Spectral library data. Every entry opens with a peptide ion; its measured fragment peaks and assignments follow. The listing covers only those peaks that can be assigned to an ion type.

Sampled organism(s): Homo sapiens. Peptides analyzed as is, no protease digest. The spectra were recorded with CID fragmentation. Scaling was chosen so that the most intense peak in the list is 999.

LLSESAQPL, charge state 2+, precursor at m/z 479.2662
[729.378,999] "b7"; [229.154,834] "y2"; [711.367,246] "b7-H2O"; [601.319,146] "b6"; [357.213,104] "y3";
[314.207,77] "b3"; [443.250,73] "b4"; [515.284,59] "y5"; [731.355,41] "y7"; [583.306,35] "b6-H2O";
[340.186,24] "y3-NH3"; [530.282,21] "b5"; [826.429,20] "b8"; [339.203,18] "y3-H2O"; [644.324,16] "y6";
[227.175,16] "b2"; [199.181,14] "a2"
ID confidence: 99%